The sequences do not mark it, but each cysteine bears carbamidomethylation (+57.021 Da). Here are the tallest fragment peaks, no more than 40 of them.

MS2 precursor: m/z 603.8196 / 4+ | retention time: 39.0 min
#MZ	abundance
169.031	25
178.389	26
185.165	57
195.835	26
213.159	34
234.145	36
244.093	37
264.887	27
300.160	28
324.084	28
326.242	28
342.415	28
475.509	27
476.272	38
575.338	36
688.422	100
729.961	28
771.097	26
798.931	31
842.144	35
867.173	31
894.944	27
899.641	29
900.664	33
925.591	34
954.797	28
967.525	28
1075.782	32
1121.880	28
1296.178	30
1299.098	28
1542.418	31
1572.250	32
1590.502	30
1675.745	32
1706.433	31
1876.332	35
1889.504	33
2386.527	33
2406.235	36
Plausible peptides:
  VLLGEEEEQRQQEGVIVELSK: 0.90
Modifications: none
Monoisotopic mass: 2411.2544 Da
Cleavages seen: 6 of 20
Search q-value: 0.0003
Order taken from the database: V1-L2, G4-V15, E18-L19, S20-K21
Matched peaks: 185.165 a2, 213.159 b2, 234.145 y2, 326.242 b3, 476.272 y4, 575.338 y5, 688.422 y6

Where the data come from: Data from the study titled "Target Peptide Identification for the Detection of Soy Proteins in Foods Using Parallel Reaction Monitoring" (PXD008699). Origin (species): Glycine max. Recorded for this sample: material: seed (soy ingredient); extract: Tris-HCl urea DTT PVPP buffer, tryptic digest. Protein cleavage by trypsin. Measured on Q Exactive (HCD).